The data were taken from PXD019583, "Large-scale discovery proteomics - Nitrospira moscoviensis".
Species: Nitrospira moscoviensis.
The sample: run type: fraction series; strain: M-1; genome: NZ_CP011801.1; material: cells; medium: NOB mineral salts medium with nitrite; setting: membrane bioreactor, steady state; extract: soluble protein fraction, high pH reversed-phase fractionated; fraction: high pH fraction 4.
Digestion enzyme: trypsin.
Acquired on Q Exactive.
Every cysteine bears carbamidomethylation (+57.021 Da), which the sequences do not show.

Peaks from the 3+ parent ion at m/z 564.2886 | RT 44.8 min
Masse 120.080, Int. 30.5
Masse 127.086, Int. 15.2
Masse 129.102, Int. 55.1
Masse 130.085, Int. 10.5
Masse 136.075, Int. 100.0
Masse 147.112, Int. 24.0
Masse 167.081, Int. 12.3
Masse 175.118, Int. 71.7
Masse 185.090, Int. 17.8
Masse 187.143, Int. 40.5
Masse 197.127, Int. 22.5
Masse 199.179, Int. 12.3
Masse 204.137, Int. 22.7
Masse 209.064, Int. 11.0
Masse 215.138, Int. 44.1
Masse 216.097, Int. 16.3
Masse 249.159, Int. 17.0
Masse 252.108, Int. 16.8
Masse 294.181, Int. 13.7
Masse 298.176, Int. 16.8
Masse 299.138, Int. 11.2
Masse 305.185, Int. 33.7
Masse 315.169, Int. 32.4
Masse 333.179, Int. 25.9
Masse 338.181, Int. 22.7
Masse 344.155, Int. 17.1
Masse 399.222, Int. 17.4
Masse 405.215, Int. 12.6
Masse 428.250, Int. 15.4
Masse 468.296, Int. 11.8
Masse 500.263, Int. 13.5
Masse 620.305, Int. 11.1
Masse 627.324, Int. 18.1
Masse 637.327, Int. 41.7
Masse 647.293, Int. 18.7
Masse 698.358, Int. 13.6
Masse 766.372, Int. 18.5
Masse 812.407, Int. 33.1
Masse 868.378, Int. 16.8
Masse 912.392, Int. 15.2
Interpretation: YLNHVANLESQQFK 99%
PTMs: none | Calculated mass: 1689.8475 Da | Mass error: -2.1 ppm | Matched intensity: 43% | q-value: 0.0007 | Protein: Uncharacterized protein (NITMOv2_1258, A0A0K2G9P0) | Organism: Nitrospira moscoviensis | Neutral mass: 1689.844 Da
Peaks accounted for: 136.075 (imm(Y)), 129.102 (y1-H2O), 637.327 (y5), 812.407 (b7), 120.080 (imm(F)), 147.112 (y1), 766.372 (y6), 627.324 (b5), 344.155 (internal SQQ), 249.159 (a2), 294.181 (y2), 698.358 (b6), 405.215 (y3-NH3), 620.305 (y5-NH3), 130.085 (y1-NH3)